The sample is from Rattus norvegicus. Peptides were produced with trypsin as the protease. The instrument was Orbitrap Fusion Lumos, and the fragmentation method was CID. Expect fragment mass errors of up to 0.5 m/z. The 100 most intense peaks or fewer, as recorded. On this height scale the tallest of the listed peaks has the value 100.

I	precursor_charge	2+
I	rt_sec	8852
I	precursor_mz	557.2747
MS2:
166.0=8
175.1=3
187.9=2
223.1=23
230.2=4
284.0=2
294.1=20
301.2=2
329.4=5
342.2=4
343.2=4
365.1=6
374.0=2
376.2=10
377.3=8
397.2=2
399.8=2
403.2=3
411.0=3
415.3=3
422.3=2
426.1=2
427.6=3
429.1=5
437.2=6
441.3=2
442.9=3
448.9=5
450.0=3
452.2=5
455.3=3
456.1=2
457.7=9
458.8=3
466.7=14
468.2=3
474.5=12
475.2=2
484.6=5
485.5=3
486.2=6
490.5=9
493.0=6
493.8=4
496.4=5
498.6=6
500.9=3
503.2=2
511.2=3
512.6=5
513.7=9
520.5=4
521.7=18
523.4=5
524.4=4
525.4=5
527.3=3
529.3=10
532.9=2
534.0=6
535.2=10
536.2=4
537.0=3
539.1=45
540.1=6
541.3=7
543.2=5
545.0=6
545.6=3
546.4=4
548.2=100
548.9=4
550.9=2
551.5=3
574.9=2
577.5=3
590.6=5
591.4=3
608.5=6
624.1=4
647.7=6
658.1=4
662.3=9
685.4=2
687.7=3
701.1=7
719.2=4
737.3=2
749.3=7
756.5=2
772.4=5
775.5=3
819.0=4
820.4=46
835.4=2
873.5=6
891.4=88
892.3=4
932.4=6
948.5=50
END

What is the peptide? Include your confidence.
[+229.1629]-FLGDSAAGM[+15.9949] (99%)

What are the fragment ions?
548.2,p-H2O^2
891.4,b(7)
948.5,b(8)
820.4,b(6)
223.1,y(2)
294.1,y(3)
529.3,b(3)-H2O
662.3,b(4)
490.5,b(2)
166.0,y(1)
749.3,b(5)
873.5,b(7)-H2O
365.1,y(4)
452.2,y(5)
892.3,b(7) M+1
624.1,y(7)
737.3,y(8)

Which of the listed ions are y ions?
y1, y2, y3, y4, y5, y7 and y8.

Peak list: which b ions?
b2, b4, b5, b6, b7 and b8.

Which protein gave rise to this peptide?
Hypoxia up-regulated protein 1 (Hyou1, Q63617), residues 80 to 88.